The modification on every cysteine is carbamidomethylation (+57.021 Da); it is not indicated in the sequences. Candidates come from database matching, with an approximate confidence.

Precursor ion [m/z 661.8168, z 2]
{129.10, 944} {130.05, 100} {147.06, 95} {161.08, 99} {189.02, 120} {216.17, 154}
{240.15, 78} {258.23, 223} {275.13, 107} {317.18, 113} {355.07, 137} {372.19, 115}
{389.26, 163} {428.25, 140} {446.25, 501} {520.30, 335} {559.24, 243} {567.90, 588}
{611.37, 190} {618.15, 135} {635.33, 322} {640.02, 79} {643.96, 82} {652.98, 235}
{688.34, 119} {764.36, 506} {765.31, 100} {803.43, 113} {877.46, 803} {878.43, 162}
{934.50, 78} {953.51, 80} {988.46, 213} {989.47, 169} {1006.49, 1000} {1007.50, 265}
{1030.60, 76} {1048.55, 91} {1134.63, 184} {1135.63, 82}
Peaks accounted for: y1 (147.06) | y2 (275.13) | y3 (389.26) | y4 (520.30) | y5 (635.33) | y6 (764.36) | y7 (877.46) | y8 (1006.49) | y9 (1134.63) | y9++ (567.90) | y10++ (611.37) | b2 (189.02) | b3 (317.18) | b4 (446.25) | b6 (688.34) | b7 (803.43) | b8 (934.50) | b9 (1048.55) | y1-H2O (129.10) | y2-NH3 (258.23) | y3-NH3 (372.19) | y8-H2O (988.46) | b4-H2O (428.25) | b9-H2O (1030.60) | a2 (161.08) | precursor-H2O++ (652.98) | y6 isotope (765.31) | y7 isotope (878.43) | y8 isotope (1007.50) | y9 isotope (1135.63)
Assignment: TSKELEDMNQK
Posterior probability: 99%
Intensity explained: 87%
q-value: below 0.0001
Source protein: Troponin I, fast skeletal muscle (TNNI2, P48788)

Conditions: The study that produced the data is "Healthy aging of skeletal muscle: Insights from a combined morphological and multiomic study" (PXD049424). The material is from Homo sapiens. Protein cleavage by trypsin. For these measurements the instrument was Orbitrap Fusion Lumos and fragmentation was done by HCD. Low-resolution MS/MS; allow 0.5 m/z on fragment masses.